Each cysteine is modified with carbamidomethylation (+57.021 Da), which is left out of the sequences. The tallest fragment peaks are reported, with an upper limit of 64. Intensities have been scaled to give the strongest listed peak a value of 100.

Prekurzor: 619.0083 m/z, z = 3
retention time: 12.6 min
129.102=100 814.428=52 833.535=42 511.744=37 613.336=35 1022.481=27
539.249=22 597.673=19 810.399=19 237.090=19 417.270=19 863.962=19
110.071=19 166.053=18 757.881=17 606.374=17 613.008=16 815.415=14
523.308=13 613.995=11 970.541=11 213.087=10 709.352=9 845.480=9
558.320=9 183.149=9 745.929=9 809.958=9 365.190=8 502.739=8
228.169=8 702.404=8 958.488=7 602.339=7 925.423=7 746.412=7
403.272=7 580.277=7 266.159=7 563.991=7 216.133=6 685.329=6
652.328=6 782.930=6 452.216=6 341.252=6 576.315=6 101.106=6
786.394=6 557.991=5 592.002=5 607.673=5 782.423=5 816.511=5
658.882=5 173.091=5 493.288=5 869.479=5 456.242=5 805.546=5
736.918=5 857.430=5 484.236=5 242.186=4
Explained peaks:
* 166.053 = y(1)
* 237.090 = y(2)
* 365.190 = y(3)
* 452.216 = y(4)
* 539.249 = y(5)
* 652.328 = y(6)
* 709.352 = y(7)
* 810.399 = y(8)
* 925.423 = y(9)
* 1022.481 = y(10)
* 511.744 = y(10)²⁺
* 580.277 = y(11)²⁺
* 757.881 = y(14)²⁺
* 814.428 = y(15)²⁺
* 863.962 = y(16)²⁺
* 228.169 = b(2)
* 341.252 = b(3)
* 833.535 = b(7)
* 417.270 = b(7)²⁺
* 523.308 = b(9)²⁺
* 602.339 = b(11)²⁺
* 658.882 = b(12)²⁺
* 702.404 = b(13)²⁺
* 745.929 = b(14)²⁺
* 809.958 = b(15)²⁺
* 845.480 = b(16)²⁺
* 173.091 = y(2)-CH4SO
* 958.488 = y(10)-CH4SO
* 502.739 = y(10)-H2O²⁺
* 685.329 = y(13)-NH3²⁺
* 782.423 = y(15)-CH4SO²⁺
* 816.511 = b(7)-NH3
* 736.918 = b(14)-H2O²⁺
* 101.106 = a(1)
* 597.673 = precursor-CH4SO³⁺
* 613.008 = precursor-H2O³⁺
* 613.336 = precursor-NH3³⁺
* 213.087 = internal-PD
* 216.133 = internal-SK
* 242.186 = internal-LK
* 484.236 = internal-PDTGI
* 493.288 = internal-KQVH
* 110.071 = imm H
* 782.930 = y(15)-CH4SO²⁺+i
Proposed sequence: KVLKQVHPDTGISSKAM(+15.99), 0.99
Mods: oxidation on M17 | Formula: C80H139N23O25S | Monoisotopic mass: 1854.0033 Da | Precursor mass error: -0.1 ppm | Matched intensity: 70% | Bond coverage: 14 of 16 | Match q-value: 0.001 | Measured neutral mass: 1854.003 Da | Cleavage: one end was not made by the enzyme | Order taken from the database: K4-V6

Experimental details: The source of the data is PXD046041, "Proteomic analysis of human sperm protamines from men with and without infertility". In terms of species, the sample is from Homo sapiens. The sample: material: sperm; extract: acid-extracted protamines, gel bands of protamine 1 and 2. Proteins were digested with chymotrypsin. Tandem mass spectra were obtained on Orbitrap Fusion Lumos.